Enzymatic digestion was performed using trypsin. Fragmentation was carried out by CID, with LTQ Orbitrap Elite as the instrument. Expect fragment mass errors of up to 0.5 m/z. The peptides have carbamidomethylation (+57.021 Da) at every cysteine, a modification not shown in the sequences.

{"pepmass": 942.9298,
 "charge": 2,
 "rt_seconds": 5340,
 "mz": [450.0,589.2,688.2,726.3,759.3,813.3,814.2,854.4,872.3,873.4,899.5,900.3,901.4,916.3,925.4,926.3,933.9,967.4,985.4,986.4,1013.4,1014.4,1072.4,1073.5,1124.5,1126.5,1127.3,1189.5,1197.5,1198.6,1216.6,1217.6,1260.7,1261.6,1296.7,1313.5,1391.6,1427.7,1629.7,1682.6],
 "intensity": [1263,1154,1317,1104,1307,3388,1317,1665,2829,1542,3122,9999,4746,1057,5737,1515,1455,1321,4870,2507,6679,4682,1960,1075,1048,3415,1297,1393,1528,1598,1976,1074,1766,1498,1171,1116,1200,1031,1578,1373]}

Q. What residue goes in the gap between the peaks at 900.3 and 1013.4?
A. Delta = 113.1; match: leucine or isoleucine (L/I) (residue mass 113.1).

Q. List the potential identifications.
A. GVVSDDDALLSSFEMDGK
Confidence: very strong

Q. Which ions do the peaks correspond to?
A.
y4	450.0
b7	688.2
y6	726.3
b8	759.3
y7	813.3
y7 M+1	814.2
b9-18	854.4
b9	872.3
b9 M+1	873.4
y8	900.3
y8 M+1	901.4
p-18^2	933.9
b10-18	967.4
b10	985.4
b10 M+1	986.4
y9	1013.4
y9 M+1	1014.4
b11	1072.4
b11 M+1	1073.5
y10	1126.5
y10 M+1	1127.3
y11	1197.5
y13	1427.7
y15	1629.7

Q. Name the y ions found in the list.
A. y4, y6, y7, y8, y9, y10, y11, y13 and y15.

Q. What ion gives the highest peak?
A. The signal at m/z 900.3 is annotated y8: the last 8 residues (SSFEMDGK), charge 1+.

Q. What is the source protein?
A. Pyridoxamine 5'-phosphate oxidase family protein (HLI17_34040, A0A7Y2W9A4, Rhizobium laguerreae), residues 116 to 133.